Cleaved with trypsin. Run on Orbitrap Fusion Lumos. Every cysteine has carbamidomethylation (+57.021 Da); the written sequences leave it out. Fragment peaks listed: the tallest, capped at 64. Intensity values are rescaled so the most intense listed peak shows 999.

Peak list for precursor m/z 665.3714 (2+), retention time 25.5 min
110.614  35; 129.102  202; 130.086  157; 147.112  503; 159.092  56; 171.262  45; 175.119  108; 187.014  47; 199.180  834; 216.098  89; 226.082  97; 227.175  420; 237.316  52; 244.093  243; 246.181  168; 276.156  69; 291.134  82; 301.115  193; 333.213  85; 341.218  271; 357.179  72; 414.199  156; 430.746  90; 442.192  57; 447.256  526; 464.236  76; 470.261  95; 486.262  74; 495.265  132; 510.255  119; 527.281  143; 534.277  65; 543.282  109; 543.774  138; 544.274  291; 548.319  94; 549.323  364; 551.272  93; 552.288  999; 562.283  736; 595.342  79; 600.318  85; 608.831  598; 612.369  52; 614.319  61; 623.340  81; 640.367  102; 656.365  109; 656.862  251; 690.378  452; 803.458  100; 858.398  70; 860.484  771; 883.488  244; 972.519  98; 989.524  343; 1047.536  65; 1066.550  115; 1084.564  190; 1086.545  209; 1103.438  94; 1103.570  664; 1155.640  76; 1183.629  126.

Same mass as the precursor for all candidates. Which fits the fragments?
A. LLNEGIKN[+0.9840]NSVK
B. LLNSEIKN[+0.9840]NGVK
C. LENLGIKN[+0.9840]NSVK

Answer: A

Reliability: almost certain
Marked peaks:
552.288,y10 2+
199.180,a2
860.484,y8
562.283,y5
1103.570,y10
608.831,y11 2+
447.256,y4
147.112,y1
690.378,y6
227.175,b2
989.524,y9
544.274,y5-H2O
341.218,b3
656.862,p-NH3 2+
883.488,b8
244.093,internal-NE
1086.545,y10-NH3
129.102,y1-H2O
301.115,internal-NEG
1084.564,b10
246.181,y2
130.086,y1-NH3
414.199,internal-LNEG
527.281,b5
543.774,y10-NH3 2+
495.265,y9 2+
1183.629,b11
510.255,b5-NH3
1066.550,b10-H2O
656.365,p-H2O 2+
543.282,y10-H2O 2+
640.367,b6
803.458,y7
226.082,internal-NE-H2O
470.261,b4
430.746,y8 2+
216.098,internal-NE-CO
600.318,y11-NH3 2+
333.213,y3
623.340,b6-NH3
1155.640,a11
486.262,y9-H2O 2+
357.179,internal-LNE
534.277,b10-NH3 2+
612.369,a6